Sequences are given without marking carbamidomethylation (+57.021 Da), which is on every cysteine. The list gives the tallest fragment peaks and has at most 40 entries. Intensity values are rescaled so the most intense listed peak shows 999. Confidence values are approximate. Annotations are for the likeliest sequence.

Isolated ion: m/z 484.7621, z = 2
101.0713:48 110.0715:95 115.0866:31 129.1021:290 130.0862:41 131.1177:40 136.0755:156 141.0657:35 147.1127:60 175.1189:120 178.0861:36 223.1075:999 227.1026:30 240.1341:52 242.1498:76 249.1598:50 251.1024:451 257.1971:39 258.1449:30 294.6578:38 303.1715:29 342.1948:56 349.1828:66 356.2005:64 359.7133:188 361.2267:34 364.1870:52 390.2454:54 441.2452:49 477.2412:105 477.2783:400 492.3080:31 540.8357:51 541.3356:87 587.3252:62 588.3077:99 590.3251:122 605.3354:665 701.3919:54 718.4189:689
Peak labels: 147.1127 is y1 +K, 390.2454 is y3 +SR, 477.2783 is y4 +S, 605.3354 is y5 +Q, 303.1715 is y5(2+), 718.4189 is y6 +L, 359.7133 is y6(2+), 441.2452 is y7(2+) +Y, 251.1024 is b2 +SY, 364.1870 is b3 +L, 129.1021 is y1-18, 130.0862 is y1-17, 587.3252 is y5-18, 588.3077 is y5-17, 294.6578 is y5-17(2+), 701.3919 is y6-17, 223.1075 is a2, 242.1498 is int. LQ, 101.0713 is immonium Q, 136.0755 is immonium Y
Match: SYLQSSRK (very strong, 99%)
Modifications: none
Formula: C41H69N13O14
Monoisotopic mass: 967.5087 Da
Share of listed intensity explained: 79%
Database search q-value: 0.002
From protein: Isoform 6 of PDZ and LIM domain protein 5 (PDLIM5, Q96HC4-6)
Position in protein: 318-325
Species: Homo sapiens
Observed mass: 967.510 Da
Specificity: one end was not made by the enzyme
Residues the ladder does not order: S6-R7

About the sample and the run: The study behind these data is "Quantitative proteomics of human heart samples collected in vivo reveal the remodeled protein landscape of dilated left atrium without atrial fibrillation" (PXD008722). The sample was prepared from Homo sapiens. Conditions of this sample: material: right atrium biopsy; clinical group: mitral valve regurgitation; fraction: 1. Enzymatic digestion was performed using trypsin. Fragmentation by HCD; spectra measured on Q Exactive.